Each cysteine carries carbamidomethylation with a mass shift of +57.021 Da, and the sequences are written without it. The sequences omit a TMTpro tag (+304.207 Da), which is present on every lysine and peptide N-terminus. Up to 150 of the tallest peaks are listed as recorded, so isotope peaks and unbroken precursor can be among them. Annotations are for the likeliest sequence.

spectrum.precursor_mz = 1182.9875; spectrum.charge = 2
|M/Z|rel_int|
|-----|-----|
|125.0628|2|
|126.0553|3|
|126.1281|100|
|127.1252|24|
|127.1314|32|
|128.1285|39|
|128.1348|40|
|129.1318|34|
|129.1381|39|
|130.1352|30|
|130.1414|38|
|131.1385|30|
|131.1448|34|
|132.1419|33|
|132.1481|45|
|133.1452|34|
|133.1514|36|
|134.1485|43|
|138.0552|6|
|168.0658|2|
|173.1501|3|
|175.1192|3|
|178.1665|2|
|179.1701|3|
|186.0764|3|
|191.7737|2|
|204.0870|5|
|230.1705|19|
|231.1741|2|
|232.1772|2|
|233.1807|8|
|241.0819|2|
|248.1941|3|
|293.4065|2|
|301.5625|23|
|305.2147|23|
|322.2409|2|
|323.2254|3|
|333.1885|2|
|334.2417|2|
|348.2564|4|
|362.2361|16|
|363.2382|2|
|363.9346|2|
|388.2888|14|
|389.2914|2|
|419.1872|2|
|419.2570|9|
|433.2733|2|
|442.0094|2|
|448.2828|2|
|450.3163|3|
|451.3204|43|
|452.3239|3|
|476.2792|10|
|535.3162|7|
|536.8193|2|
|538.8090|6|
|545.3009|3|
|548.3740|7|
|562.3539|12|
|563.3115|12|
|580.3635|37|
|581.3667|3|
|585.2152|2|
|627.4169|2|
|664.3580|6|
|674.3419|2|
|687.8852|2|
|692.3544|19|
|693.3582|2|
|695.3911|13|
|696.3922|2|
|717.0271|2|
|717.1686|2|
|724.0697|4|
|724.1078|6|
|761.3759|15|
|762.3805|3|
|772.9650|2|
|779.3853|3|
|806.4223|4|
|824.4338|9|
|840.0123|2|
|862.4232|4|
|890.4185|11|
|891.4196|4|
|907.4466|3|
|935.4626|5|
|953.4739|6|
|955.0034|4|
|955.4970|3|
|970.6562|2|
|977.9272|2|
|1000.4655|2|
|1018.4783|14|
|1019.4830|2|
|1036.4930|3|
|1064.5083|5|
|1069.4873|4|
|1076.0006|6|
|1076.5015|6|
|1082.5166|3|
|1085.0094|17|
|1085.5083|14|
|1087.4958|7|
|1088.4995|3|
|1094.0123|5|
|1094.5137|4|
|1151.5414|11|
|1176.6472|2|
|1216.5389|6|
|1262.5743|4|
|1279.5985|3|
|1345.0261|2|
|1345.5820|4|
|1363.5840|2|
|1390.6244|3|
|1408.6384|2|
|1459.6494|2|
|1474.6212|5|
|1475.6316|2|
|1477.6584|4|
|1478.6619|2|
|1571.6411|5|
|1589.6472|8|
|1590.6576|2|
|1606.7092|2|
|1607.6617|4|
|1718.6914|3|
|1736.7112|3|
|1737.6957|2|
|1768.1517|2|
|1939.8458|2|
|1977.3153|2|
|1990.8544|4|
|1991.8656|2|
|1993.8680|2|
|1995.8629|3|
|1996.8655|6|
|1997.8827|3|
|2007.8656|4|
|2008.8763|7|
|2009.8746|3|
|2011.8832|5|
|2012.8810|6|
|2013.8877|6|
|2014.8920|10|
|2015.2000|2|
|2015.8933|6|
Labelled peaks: {"451.32": "y1 +K", "580.36": "y2 +E", "695.39": "y3 +D", "824.43": "y4 +E", "953.47": "y5 +E", "1082.52": "y6 +E", "362.24": "b1 +G", "419.26": "b2 +G", "476.28": "b3 +G", "563.31": "b4 +S", "692.35": "b5 +E", "562.35": "y2-H2O", "806.42": "y4-H2O", "935.46": "y5-H2O", "1064.51": "y6-H2O", "1151.54": "y7-H3PO4", "1279.60": "y8-H3PO4", "1408.64": "y9-H3PO4", "545.30": "b4-H2O", "674.34": "b5-H2O", "761.38": "b6-H3PO4", "890.42": "b7-H3PO4", "1018.48": "b8-H3PO4", "334.24": "a1", "448.28": "a3", "535.32": "a4", "664.36": "a5", "305.21": "tag ion", "126.13": "reporter", "127.13": "reporter", "127.13": "reporter", "128.13": "reporter", "128.13": "reporter", "129.13": "reporter", "129.14": "reporter", "130.14": "reporter", "130.14": "reporter", "131.14": "reporter", "131.14": "reporter", "132.14": "reporter", "132.15": "reporter", "133.15": "reporter", "133.15": "reporter", "134.15": "reporter", "363.24": "b1 isotope", "452.32": "y1 isotope", "581.37": "y2 isotope", "693.36": "b5 isotope", "696.39": "y3 isotope", "762.38": "b6-H3PO4 isotope", "891.42": "b7-H3PO4 isotope", "1019.48": "b8-H3PO4 isotope"}
Suggested sequence: GGGSES[Phospho]EQS[Phospho]EEEDEK
Assignment confidence: firm, 99%
Mods: phosphorylation on S6 and phosphorylation on S9 | Mass error: +2.7 ppm | Intensity explained: 71% | Source protein: AP-3 complex subunit beta-2 (Ap3b2, Q9JME5) | Protein positions: 728-742 | Order not fixed by the main ion series: S6-S9

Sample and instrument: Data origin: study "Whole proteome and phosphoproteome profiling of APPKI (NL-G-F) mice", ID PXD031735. The specimen is from Mus musculus. Conditions of this sample: material: brain. The protease used was trypsin. Data were collected with HCD fragmentation on Q Exactive HF.